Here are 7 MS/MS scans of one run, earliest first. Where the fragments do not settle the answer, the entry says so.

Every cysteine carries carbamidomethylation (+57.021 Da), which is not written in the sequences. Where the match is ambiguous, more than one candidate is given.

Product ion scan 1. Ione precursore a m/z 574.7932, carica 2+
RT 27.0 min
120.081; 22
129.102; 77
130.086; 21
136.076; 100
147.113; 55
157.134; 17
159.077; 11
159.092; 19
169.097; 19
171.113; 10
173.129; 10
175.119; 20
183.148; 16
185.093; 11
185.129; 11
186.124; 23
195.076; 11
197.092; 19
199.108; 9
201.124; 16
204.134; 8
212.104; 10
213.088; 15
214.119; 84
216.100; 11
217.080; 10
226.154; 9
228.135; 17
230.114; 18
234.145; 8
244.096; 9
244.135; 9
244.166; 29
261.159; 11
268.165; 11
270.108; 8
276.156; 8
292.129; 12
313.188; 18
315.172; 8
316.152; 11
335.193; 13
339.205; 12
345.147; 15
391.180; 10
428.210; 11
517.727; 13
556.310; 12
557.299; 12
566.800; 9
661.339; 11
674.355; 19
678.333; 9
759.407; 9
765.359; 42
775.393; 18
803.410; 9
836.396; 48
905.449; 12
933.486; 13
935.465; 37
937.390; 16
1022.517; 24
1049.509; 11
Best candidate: unknown

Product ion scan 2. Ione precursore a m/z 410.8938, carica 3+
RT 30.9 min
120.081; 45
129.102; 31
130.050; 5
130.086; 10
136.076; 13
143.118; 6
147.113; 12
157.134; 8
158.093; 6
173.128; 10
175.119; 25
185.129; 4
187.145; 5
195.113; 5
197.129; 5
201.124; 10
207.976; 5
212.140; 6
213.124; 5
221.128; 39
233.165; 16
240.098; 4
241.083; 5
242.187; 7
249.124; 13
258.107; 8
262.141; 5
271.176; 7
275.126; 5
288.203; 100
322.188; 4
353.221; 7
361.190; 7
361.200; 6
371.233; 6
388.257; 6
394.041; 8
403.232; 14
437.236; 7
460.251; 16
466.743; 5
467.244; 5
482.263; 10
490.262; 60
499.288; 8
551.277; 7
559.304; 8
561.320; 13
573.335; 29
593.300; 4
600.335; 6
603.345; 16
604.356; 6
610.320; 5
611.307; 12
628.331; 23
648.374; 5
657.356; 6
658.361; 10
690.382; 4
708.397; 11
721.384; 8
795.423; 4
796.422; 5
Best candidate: KLQ[+0.9840]QEISDLR
Estimated probability: 70%
Also possible: KLQQ[+0.9840]EISDLR 30%
Fragment annotation, assuming the first: y1 (175.119), y2 (288.203), y3 (403.232), y4 (490.262), y5 (603.345), b2 (242.187), b3 (371.233), b4 (499.288), b5 (628.331), y1-NH3 (158.093), y2-NH3 (271.176), b3-H2O (353.221), b4-NH3 (482.263), b5-H2O (610.320), b5-NH3 (611.307), a5 (600.335)

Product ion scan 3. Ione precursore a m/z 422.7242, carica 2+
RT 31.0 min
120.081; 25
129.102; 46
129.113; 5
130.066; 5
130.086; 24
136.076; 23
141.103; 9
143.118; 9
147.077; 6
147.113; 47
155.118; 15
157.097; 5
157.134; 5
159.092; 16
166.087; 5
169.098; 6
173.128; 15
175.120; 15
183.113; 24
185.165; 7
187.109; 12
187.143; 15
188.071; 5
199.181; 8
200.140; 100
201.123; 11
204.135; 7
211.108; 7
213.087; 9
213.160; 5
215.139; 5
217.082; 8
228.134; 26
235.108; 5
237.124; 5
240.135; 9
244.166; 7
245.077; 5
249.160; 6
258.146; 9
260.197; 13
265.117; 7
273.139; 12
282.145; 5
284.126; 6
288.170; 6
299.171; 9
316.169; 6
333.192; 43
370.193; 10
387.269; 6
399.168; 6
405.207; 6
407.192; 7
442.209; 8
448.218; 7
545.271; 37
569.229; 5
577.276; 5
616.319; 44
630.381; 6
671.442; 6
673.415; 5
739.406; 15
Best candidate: NLAPDWK with an M+1 precursor
Estimated probability: 98%
Elemental formula: C39H58N10O11
Fragment annotation: y1 (147.113), y2 (333.192), y3 (448.218), y4 (545.271), y4²⁺ (273.139), b2 (228.134), b3 (299.171), y1-H2O (129.102), y1-NH3 (130.086), y2-NH3 (316.169), b2-NH3 (211.108), b3-NH3 (282.145), a2 (200.140), int(AP-CO) (141.103), int(AP) (169.098), int(PD) (213.087), int(APD) (284.126), int(PDW) (399.168), immonium W (159.092)

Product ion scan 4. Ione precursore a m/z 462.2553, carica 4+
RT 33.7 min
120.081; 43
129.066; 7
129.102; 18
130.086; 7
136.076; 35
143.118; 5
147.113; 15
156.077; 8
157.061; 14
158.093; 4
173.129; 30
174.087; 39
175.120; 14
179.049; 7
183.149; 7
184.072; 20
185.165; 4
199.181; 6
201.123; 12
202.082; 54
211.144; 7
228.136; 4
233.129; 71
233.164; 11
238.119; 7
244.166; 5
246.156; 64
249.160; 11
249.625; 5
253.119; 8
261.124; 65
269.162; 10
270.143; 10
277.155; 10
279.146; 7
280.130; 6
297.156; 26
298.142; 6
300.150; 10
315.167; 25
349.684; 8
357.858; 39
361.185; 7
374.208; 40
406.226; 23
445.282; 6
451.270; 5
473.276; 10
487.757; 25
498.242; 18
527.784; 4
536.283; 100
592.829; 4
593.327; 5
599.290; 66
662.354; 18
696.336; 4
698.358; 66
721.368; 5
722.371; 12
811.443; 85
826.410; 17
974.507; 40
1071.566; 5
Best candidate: unassigned

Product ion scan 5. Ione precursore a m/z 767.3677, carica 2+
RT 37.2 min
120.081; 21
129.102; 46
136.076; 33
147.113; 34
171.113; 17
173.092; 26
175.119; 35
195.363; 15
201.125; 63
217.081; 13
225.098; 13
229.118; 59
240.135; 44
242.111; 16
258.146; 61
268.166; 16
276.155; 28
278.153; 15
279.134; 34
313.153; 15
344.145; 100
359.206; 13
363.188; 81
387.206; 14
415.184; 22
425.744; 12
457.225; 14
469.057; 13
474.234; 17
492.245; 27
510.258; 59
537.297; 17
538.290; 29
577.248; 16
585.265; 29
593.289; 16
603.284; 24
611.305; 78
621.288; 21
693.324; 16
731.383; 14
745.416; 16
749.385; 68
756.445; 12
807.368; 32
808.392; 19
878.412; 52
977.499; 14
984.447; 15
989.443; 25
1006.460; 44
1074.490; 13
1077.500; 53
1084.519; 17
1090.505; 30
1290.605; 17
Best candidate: no reliable match

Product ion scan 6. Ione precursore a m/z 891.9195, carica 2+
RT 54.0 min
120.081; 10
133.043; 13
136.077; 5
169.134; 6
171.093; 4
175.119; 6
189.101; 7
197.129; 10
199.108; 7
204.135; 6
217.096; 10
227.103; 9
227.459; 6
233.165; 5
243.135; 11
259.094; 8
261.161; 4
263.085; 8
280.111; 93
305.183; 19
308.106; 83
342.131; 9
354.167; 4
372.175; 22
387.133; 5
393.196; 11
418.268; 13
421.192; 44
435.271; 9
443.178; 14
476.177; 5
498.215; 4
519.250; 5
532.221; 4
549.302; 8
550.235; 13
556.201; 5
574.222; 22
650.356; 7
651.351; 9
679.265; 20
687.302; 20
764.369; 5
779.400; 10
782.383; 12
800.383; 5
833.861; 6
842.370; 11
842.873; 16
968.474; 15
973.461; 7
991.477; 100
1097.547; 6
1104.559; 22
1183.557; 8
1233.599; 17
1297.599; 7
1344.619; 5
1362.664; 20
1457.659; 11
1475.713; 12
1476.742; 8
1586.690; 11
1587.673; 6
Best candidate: CFIEEIPDETMITGK
Estimated probability: 99%
Elemental formula: C77H123N17O27S2
Mass error: +1.6 ppm
Fragment annotation: y2 (204.135), y3 (305.183), y4 (418.268), y5 (549.302), y6 (650.356), y7 (779.400), y9 (991.477), y10 (1104.559), y11 (1233.599), y12 (1362.664), y13 (1475.713), b2 (308.106), b3 (421.192), b4 (550.235), b5 (679.265), y9-H2O (973.461), y12-H2O (1344.619), b4-H2O (532.221), a1 (133.043), a2 (280.111), a3 (393.196), int(FI-CO) (233.165), int(IE) (243.135), int(EE) (259.094), int(FI) (261.161), int(PDE) (342.131), int(IEE-H2O) (354.167), int(IEE) (372.175), int(PDET) (443.178), int(FIEE) (519.250), int(PDETM) (574.222), int(PDETMI) (687.302), immonium F (120.081)

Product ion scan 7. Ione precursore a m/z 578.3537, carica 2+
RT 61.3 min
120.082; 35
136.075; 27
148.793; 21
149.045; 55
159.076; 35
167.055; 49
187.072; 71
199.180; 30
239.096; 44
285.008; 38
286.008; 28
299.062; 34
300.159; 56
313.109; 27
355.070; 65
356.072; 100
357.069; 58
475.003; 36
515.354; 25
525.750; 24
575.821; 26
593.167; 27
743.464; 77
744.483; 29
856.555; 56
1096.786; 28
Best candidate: DALIDIVGIVK
Estimated probability: 80%
Fragment annotation: y5 (515.354), y7 (743.464), y8 (856.555), b2 (187.072), b3 (300.159), a2 (159.076)

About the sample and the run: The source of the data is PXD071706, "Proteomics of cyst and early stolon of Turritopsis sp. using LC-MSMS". Sample details: organism: Turritopsis sp; material: cyst; treatment: mechanical injury. Enzyme: trypsin. The spectra come from LTQ Orbitrap, and fragmentation was by HCD.